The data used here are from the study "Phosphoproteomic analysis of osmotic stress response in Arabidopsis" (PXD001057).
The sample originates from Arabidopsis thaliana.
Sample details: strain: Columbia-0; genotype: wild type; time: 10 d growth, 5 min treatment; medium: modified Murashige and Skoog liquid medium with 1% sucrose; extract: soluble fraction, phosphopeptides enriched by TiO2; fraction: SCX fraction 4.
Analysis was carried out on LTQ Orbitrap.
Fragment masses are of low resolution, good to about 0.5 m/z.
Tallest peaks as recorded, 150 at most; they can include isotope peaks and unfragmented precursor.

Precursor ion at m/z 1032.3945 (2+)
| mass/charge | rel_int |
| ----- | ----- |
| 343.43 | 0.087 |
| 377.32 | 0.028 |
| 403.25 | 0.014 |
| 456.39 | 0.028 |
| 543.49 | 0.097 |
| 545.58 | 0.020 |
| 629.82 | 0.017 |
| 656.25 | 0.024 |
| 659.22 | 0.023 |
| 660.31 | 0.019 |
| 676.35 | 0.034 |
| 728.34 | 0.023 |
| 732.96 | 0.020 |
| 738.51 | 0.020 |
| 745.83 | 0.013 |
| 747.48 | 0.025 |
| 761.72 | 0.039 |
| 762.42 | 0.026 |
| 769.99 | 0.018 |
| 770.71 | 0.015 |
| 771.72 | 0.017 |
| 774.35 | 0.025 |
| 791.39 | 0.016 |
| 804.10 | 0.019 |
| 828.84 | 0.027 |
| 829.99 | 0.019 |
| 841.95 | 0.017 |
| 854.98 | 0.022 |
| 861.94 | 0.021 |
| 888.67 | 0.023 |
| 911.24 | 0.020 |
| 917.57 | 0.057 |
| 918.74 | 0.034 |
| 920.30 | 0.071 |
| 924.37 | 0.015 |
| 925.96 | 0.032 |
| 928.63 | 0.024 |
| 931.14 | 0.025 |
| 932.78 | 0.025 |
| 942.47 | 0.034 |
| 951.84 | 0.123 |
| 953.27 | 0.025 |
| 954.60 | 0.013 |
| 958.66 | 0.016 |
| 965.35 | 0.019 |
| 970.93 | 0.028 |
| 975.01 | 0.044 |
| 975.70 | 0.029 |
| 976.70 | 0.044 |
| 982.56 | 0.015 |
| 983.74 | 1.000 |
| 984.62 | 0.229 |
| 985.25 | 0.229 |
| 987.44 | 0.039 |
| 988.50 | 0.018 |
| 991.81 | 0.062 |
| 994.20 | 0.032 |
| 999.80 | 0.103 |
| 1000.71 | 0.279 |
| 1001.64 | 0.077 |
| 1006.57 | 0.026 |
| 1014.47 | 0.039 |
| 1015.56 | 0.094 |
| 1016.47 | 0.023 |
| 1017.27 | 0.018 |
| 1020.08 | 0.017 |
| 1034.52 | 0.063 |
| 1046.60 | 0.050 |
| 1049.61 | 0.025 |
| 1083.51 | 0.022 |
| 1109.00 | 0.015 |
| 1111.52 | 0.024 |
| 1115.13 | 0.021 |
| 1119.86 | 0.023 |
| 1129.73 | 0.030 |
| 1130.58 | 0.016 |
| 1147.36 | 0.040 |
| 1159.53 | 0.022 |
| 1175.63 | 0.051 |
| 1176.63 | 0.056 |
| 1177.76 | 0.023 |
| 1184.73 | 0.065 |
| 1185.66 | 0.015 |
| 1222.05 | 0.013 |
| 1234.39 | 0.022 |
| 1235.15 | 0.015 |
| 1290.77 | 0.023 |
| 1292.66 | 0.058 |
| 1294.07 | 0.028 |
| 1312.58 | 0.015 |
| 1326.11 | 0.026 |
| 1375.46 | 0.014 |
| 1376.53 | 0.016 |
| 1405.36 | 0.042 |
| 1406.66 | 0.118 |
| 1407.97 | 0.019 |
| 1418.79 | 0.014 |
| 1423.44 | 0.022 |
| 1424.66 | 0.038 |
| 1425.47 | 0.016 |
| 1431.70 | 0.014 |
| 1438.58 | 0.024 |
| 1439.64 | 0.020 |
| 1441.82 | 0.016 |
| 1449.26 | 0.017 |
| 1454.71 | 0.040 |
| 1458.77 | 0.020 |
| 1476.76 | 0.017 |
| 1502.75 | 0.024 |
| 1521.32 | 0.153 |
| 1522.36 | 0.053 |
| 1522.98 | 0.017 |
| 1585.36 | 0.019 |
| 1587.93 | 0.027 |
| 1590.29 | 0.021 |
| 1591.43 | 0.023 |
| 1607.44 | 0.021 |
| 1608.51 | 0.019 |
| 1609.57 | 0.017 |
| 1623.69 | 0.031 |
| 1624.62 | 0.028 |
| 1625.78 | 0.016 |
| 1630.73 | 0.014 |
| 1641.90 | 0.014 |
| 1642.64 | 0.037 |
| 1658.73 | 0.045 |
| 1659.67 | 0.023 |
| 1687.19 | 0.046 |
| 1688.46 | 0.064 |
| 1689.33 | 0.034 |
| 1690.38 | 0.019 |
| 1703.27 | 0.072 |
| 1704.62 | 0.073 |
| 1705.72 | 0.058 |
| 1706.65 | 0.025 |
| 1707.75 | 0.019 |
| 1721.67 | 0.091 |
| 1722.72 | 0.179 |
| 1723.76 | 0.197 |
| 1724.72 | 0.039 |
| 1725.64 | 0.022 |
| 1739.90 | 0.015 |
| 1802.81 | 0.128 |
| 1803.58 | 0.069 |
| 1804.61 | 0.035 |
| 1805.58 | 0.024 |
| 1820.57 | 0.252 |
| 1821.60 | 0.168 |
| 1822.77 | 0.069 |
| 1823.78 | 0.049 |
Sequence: M(+15.99)GGDS(+79.97)DDDEEM(+15.99)NLSLVPK 99%
PTMs: oxidation on M1, phosphorylation on S5 and oxidation on M11; Chemical formula: C78H127N20O39PS2; Monoisotopic mass: 2062.7748 Da; Precursor error: -0.2 ppm; Intensity explained: 41%; Bonds covered: 11 of 17; From protein: Cellulose synthase-like protein D3 (CSLD3, Q9M9M4); Position in protein: 751-768; Precursor neutral mass: 2062.774 Da; Order taken from the database: M1-G3, S5-D6, M11-L13, P17-K18
Peak labels:
983.74 → parent-98^2
1820.57 → b16
1723.76 → b16-98 13C
1722.72 → b16-98
1821.60 → b16 13C
1521.32 → b13
1802.81 → y15
543.49 → y5
1721.67 → b15
343.43 → y3
920.30 → b9-98
917.57 → y8
1522.36 → b13 13C
1175.63 → y10
1046.60 → y9
1147.36 → b10
676.35 → b7-98
918.74 → y8 13C
1623.69 → b15-98
377.32 → b4
456.39 → y4
1624.62 → b15-98 13C
774.35 → b7
1502.75 → y13-18
659.22 → b6
1290.77 → y11
1423.44 → b13-98
791.39 → b8-98